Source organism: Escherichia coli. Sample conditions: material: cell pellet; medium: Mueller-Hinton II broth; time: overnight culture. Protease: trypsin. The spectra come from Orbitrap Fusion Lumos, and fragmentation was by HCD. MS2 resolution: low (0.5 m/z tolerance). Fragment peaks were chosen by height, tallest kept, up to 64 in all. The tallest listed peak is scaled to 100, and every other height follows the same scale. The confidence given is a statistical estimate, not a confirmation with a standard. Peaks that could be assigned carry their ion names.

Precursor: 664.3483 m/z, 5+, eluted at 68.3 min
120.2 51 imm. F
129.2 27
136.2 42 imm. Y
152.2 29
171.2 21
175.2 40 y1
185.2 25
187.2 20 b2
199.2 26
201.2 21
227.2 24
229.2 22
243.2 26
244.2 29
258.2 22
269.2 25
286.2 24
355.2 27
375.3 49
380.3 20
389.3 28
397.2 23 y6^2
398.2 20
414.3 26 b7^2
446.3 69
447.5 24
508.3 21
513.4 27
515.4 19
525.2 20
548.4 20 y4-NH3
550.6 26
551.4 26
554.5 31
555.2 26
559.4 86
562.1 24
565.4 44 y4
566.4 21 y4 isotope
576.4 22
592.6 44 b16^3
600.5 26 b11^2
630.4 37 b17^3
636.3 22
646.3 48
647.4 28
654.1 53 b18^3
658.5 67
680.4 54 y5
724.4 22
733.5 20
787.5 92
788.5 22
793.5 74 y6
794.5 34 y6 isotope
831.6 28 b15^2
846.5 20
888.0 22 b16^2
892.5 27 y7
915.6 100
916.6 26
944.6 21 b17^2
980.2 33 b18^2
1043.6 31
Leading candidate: DADKLFHSDAVPIDHLIAPEQLVIDNIYR (confidence 99%)
Modified residues: none
Molecular formula: C150H233N39O46
Precursor error: -1.2 ppm
Backbone bonds with an ion: 12 of 28
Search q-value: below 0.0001
Neutral mass: 3316.705 Da
Order not fixed by the main ion series: D1-A2, D3-H7, S8-V11, P12-H15, P19-L22, N26-Y28